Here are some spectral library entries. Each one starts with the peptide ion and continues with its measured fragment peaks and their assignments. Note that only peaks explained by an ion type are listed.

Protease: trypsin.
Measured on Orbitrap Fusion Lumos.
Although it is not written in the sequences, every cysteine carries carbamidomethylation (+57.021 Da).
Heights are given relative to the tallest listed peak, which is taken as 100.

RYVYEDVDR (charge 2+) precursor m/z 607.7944
136.075|20 imm Y;
157.108|13 y1-H2O;
158.091|10 y1-NH3;
175.118|100 y1;
273.119|16 y2-NH3;
303.140|9 b2-NH3;
389.211|65 y3;
504.235|15 y4;
599.275|77 parent-NH3²⁺;
633.287|13 y5;
694.323|10 b5-NH3;
711.340|14 b5;
796.350|22 y6;
809.334|15 b6-NH3;
826.365|96 b6;
895.400|21 y7;
908.406|12 b7-NH3;
1040.454|52 b8;
1058.472|28 y8
Chance of being right: 99%

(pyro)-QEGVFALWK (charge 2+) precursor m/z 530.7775
102.055|14 imm E;
120.080|75 imm F;
129.101|86 y1-H2O;
130.086|14 y1-NH3;
147.112|38 y1;
159.091|35 imm W;
185.129|9 internal AL;
219.112|16 internal FA;
241.082|15 b2;
332.197|15 internal FAL;
333.190|60 y2;
369.175|60 a4;
397.170|29 b4;
446.272|28 y3;
517.311|38 y4;
544.239|14 b5;
664.381|100 y5;
820.462|18 y7
Chance of being right: 99%